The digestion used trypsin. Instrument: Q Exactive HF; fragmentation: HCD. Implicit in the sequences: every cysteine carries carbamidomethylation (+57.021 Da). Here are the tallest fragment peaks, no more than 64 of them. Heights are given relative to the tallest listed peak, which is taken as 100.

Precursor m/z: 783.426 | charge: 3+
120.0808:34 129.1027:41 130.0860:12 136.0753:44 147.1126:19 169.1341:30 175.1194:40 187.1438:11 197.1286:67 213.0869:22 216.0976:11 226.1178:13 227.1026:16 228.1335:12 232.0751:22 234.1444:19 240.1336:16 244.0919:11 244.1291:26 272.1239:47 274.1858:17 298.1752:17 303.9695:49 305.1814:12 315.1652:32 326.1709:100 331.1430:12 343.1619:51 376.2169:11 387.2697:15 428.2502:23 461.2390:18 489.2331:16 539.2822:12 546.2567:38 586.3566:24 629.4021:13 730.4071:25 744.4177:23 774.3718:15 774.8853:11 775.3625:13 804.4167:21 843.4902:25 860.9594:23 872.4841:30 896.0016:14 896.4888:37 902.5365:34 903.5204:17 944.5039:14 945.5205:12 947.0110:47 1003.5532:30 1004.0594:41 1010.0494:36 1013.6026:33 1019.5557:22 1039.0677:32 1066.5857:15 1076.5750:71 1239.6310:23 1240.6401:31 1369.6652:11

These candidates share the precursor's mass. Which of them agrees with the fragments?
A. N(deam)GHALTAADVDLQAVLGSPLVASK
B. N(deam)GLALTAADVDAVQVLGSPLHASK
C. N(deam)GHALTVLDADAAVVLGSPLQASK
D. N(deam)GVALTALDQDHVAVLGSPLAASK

The answer is D. Match counts for b and y ions: 3 for A, 3 for B, 4 for C and 16 for D.

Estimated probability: 0.95
Ion assignments: y(1)-H2O at 129.10, y(1)-NH3 at 130.09, y(1) at 147.11, internal GVA at 228.13, y(2) at 234.14, a(3) at 244.13, b(3) at 272.12, internal SPL at 298.18, y(3) at 305.18, a(4) at 315.17, b(4) at 343.16, y(4) at 376.22, b(6)-H2O at 539.28, y(6) at 586.36, y(8) at 730.41, y(16) 2+ at 804.42, y(9) at 843.49, y(17) 2+ at 860.96, y(18) 2+ at 896.49, y(19) 2+ at 947.01, y(20) 2+ at 1003.55, y(20) 2+ iso1 at 1004.06, y(11) at 1013.60, y(21) 2+ at 1039.07